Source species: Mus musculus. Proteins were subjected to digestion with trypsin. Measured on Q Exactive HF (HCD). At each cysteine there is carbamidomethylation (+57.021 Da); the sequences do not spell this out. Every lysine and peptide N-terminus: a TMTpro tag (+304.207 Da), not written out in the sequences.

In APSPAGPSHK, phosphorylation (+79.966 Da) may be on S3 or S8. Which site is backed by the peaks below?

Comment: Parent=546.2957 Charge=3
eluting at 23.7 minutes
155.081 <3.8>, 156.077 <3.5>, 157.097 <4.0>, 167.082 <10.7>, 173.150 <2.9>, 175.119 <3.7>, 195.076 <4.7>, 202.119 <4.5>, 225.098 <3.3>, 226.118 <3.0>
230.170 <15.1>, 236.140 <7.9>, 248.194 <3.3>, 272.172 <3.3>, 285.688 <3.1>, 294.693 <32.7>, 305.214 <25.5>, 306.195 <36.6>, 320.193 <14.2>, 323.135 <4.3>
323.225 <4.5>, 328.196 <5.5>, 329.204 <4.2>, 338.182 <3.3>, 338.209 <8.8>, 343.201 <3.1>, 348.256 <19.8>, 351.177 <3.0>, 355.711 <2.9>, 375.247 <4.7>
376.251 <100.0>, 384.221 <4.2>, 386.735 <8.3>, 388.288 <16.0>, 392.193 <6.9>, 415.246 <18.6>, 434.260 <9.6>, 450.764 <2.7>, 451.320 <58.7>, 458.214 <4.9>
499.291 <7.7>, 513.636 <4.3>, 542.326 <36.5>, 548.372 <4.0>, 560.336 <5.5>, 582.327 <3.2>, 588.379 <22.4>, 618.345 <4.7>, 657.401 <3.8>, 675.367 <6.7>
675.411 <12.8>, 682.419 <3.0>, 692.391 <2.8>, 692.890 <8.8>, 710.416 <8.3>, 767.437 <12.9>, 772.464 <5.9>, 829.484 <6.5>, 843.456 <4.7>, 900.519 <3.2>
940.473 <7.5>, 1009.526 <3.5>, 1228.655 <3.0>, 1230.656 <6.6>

Checked against y3++ at 338.209, y5++ at 415.246 and y3 at 675.411: S3 fits, no fit for S8. The location is S3: APS(ph)PAGPSHK.

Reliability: secure
Assigned peaks: 155.081 [internal GP], 225.098 [internal SH], 226.118 [internal PAG], 294.693 [y2++], 305.214 [intact tag], 329.204 [y3-H2O++], 338.209 [y3++], 348.256 [a1], 376.251 [b1], 386.735 [y4++], 415.246 [y5++], 450.764 [y6++], 451.320 [y1], 499.291 [y7++], 513.636 [parent-H3PO4+++], 542.326 [b3-H3PO4], 582.327 [y9-H3PO4++], 588.379 [y2], 657.401 [y3-H2O], 675.411 [y3], 710.416 [b5-H3PO4], 767.437 [b6-H3PO4], 772.464 [y4], 829.484 [y5], 900.519 [y6]